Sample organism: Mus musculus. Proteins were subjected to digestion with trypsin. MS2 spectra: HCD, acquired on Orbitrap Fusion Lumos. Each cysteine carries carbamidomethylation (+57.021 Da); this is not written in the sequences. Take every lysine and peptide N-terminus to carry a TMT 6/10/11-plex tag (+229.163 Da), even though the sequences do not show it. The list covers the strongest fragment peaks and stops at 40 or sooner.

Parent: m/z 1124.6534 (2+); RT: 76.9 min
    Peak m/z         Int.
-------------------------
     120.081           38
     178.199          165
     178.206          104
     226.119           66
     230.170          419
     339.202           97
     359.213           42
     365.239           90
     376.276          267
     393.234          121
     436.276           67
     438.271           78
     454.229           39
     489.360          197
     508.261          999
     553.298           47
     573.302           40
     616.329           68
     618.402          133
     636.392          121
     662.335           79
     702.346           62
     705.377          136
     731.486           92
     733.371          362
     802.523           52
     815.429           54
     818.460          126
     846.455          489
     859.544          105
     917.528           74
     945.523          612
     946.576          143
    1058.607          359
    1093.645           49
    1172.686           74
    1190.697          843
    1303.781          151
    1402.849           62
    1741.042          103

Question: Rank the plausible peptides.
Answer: {"YDPGALVIPFSGALELK": "99%"}

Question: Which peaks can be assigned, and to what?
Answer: 120.081: imm(F); 226.119: internal PGA; 230.170: tag ion; 339.202: internal PGAL; 365.239: a1; 376.276: y1; 393.234: b1; 438.271: internal PGALV; 489.360: y2; 508.261: b2; 573.302: internal PFSGAL; 618.402: y3; 662.335: b4; 705.377: a5; 731.486: y4; 733.371: b5; 802.523: y5; 818.460: a6; 846.455: b6; 859.544: y6; 917.528: a7; 945.523: b7; 946.576: y7; 1058.607: b8; 1093.645: y8; 1172.686: y9-H2O; 1190.697: y9; 1303.781: y10; 1402.849: y11; 1741.042: y15

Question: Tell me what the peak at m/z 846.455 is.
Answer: At m/z 846.455 the ion is b6, which denotes the first 6 residues (YDPGAL), charge 1+.

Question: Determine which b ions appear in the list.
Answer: b1, b2, b4, b5, b6, b7 and b8.

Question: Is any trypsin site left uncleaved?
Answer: Count: 0.

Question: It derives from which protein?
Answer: Obg-like ATPase 1 (Ola1, Q9CZ30), residues 254 to 270.